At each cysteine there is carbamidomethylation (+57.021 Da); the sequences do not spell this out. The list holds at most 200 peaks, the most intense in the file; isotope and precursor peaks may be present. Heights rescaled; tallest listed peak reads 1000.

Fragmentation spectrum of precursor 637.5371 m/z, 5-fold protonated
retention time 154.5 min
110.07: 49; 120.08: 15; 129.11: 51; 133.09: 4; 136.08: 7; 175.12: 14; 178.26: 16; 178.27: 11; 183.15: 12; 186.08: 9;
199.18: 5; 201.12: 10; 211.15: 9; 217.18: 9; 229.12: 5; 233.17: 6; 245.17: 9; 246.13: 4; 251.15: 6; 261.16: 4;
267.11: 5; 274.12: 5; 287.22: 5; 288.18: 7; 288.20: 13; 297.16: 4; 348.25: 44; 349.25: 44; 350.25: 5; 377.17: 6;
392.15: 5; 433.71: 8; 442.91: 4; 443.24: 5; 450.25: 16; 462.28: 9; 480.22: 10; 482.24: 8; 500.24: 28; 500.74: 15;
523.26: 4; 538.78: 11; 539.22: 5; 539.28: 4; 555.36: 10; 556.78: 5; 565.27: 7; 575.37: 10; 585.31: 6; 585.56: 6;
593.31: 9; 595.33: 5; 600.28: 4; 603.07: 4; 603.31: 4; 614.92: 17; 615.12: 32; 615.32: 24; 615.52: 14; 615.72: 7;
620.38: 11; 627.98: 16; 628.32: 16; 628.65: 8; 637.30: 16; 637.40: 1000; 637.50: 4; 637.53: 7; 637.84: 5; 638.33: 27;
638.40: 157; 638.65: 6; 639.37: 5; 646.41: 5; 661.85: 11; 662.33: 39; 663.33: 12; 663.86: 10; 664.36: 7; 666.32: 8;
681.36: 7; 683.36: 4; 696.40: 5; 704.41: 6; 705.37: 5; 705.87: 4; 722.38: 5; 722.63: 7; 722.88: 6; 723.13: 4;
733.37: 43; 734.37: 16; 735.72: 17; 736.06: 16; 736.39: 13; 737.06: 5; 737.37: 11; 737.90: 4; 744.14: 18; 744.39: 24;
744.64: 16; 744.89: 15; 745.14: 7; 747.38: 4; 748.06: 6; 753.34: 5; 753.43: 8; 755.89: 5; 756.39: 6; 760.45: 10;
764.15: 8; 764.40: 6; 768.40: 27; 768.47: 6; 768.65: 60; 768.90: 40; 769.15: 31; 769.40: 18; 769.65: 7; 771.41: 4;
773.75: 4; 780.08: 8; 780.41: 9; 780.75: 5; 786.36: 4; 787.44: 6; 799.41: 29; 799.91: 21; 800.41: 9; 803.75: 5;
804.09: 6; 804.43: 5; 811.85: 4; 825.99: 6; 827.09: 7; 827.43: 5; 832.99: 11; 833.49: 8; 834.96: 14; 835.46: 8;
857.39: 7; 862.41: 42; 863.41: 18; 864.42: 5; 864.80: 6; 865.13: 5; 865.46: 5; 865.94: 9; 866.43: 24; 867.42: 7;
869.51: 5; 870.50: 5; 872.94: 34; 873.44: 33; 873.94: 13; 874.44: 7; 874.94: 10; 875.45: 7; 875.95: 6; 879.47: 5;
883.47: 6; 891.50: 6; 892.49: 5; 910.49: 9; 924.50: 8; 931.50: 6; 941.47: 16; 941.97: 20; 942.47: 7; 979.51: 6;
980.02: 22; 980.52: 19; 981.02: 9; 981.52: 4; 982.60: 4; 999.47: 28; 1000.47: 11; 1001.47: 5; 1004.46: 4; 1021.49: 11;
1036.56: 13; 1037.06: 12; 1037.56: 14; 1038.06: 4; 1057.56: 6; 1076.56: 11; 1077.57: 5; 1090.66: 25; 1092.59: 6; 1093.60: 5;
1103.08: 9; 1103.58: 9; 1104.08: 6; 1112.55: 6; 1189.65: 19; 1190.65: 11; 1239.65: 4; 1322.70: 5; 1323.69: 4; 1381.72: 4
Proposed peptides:
* IPSGTHLCIPLLHFSTSPLLHEAPDQFR (very strong)
Mods: only the fixed ones; Precursor mass error: +4.9 ppm; Intensity explained: 31%; Backbone bonds with an ion: 22 of 27; Source protein: Cytochrome P450 monooxygenase protein (RHE_PD00249, Q8KLD6); Organism: Rhizobium etli; Neutral mass: 3182.649 Da; Order taken from the database: S3-H6, L7-C8, Q26-F27
Ions assigned: Imm-H at 110.07, Imm-F at 120.08, y1 at 175.12, a2 at 183.15, b2 at 211.15, b6 2+ at 297.16, b8 2+ at 433.71, y3 at 450.25, internal PSGTH at 480.22, y8 2+ at 500.24, y8 2+ 13C at 500.74, b10 2+ at 538.78, b10 2+ 13C at 539.28, y9 2+ at 556.78, y4 at 565.27, b6 at 593.31, b11 2+ at 595.33, y27 5+ at 614.92, y27 5+ 13C at 615.12, y27 5+ 13C2 at 615.32, y27 5+ 13C3 at 615.52, y16 3+ at 627.98, y16 3+ 13C at 628.32, y16 3+ 13C2 at 628.65, y11 2+ at 661.85, y5 at 662.33, y5 13C at 663.33, y12 2+ at 705.37, y12 2+ 13C at 705.87, y6 at 733.37, y6 13C at 734.37, y19 3+ at 735.72, y19 3+ 13C at 736.06, y19 3+ 13C2 at 736.39, y13-NH3 2+ at 747.38, y13 2+ at 755.89, y13 2+ 13C at 756.39, y14 2+ at 799.41, y14 2+ 13C at 799.91, y14 2+ 13C2 at 800.41, y7 at 862.41, y7 13C at 863.41, y7 13C2 at 864.42, b8 at 866.43, y15 2+ at 872.94, y15 2+ 13C at 873.44, y15 2+ 13C2 at 873.94, y15 2+ 13C3 at 874.44, b17 2+ at 931.50, y16 2+ at 941.47, y16 2+ 13C at 941.97, y16 2+ 13C2 at 942.47, b9 at 979.51, b18 2+ at 980.02, b18 2+ 13C at 980.52, b18 2+ 13C2 at 981.02, b18 2+ 13C3 at 981.52, y8 at 999.47, y8 13C at 1000.47, y8 13C2 at 1001.47, b19 2+ at 1036.56, b19 2+ 13C at 1037.06, b19 2+ 13C2 at 1037.56, b19 2+ 13C3 at 1038.06, b10 at 1076.56, b10 13C at 1077.57, y19 2+ at 1103.08, y19 2+ 13C at 1103.58, y19 2+ 13C2 at 1104.08, y9 at 1112.55, b11 at 1189.65, b11 13C at 1190.65, y11 at 1322.70, y11 13C at 1323.69

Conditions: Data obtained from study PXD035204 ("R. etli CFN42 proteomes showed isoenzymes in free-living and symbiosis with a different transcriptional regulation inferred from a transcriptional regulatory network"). Species of origin: Rhizobium etli CFN 42. Proteolysis: trypsin. Spectra were recorded on LTQ using HCD fragmentation.